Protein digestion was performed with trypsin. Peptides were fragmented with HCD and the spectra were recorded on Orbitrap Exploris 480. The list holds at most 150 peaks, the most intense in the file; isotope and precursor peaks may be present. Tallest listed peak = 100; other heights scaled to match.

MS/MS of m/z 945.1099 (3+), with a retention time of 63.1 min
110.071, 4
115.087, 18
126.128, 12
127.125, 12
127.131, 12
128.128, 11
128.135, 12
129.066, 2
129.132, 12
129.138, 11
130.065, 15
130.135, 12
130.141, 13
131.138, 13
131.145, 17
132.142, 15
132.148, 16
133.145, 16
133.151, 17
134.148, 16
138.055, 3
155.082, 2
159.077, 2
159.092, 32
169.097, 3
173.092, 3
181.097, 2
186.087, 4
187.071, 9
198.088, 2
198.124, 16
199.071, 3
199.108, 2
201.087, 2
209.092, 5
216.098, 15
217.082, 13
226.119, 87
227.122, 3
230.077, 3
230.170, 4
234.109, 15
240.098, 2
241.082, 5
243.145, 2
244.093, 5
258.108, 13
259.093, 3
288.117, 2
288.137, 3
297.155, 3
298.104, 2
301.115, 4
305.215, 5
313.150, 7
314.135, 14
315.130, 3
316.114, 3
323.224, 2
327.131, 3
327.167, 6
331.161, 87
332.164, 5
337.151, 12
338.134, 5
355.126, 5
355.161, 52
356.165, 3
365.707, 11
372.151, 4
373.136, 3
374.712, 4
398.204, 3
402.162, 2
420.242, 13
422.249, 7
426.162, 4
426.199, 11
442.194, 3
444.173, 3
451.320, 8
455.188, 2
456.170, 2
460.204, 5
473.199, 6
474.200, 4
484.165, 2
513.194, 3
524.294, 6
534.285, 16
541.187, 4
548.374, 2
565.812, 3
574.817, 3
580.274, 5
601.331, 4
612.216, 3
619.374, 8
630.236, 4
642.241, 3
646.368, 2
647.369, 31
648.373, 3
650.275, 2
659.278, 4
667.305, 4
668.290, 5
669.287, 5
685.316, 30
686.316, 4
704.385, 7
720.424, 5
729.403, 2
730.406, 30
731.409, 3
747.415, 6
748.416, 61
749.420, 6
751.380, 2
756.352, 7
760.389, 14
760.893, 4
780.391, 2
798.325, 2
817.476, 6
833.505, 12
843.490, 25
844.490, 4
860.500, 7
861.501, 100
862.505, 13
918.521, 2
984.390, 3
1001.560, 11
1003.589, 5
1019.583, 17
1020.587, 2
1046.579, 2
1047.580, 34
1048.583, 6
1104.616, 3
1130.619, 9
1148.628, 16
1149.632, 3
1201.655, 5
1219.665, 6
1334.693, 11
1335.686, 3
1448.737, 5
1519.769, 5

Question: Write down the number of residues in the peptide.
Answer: Residues: 24.

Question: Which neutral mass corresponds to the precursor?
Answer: Subtract 1.00728 from the m/z and multiply the result by 3: 2832.308 Da.

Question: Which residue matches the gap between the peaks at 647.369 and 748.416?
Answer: The gap amounts to 101.047; the matching residue is threonine (T) at residue mass 101.048.

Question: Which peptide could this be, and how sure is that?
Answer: [TMTpro]-DNLTLWTADNAGEEGGEAPQEPQS
Match probability: 0.99
Competing matches: none

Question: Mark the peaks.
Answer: reporter ion = 126.128, reporter ion = 127.125, reporter ion = 127.131, reporter ion = 128.128, reporter ion = 128.135, int AG = 129.066, reporter ion = 129.132, reporter ion = 129.138, reporter ion = 130.135, reporter ion = 130.141, reporter ion = 131.138, reporter ion = 131.145, reporter ion = 132.142, reporter ion = 132.148, reporter ion = 133.145, reporter ion = 133.151, reporter ion = 134.148, int TA-H2O = 155.082, int AD-CO = 159.077, imm(W) = 159.092, int AP = 169.097, int TA = 173.092, int NA = 186.087, int AD = 187.071, int PQ-CO = 198.124, int EA = 201.087, y2-H2O = 216.098, y2-NH3 = 217.082, int PQ = 226.119, int PQ M+1 = 227.122, int DN = 230.077, y2 = 234.109, int QE-H2O = 240.098, int EE-H2O = 241.082, int EGG = 244.093, int QE = 258.108, int EE = 259.093, int TAD = 288.117, int WT = 288.137, int APQ = 297.155, int GEE-H2O = 298.104, int ADN = 301.115, tag ion = 305.215, y3-H2O = 313.150, y3-NH3 = 314.135, int GGEA = 315.130, int GEE = 316.114, y3 = 331.161, y3 M+1 = 332.164, int PQE-H2O = 337.151, int PQE = 355.161, int PQE M+1 = 356.165, int ADNA = 372.151, int GEEG = 373.136, int TADN = 402.162, b1 = 420.242, int EAPQ = 426.199, y4-H2O = 442.194, y4 = 460.204, int WTAD = 474.200, b2 = 534.285, int PQEPQ = 580.274, a3 = 619.374, b3 = 647.369, b3 M+1 = 648.373, y6-H2O = 667.305, y6-NH3 = 668.290, y6 = 685.316, y6 M+1 = 686.316, a4 = 720.424, b4-H2O = 730.406, b4-H2O M+1 = 731.409, b4 = 748.416, b4 M+1 = 749.420, y7 = 756.352, a5 = 833.505, b5-H2O = 843.490, b5-H2O M+1 = 844.490, b5 = 861.501, b5 M+1 = 862.505, a6 = 1019.583, a6 M+1 = 1020.587, b6 = 1047.580, b6 M+1 = 1048.583, b7-H2O = 1130.619, b7 = 1148.628, b7 M+1 = 1149.632, b8-H2O = 1201.655, b8 = 1219.665, b9 = 1334.693, b9 M+1 = 1335.686, b10 = 1448.737, b11 = 1519.769

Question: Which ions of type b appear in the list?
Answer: b1, b2, b3, b4, b5, b6, b7, b8, b9, b10 and b11.

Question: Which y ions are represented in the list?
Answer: y2, y3, y4, y6 and y7.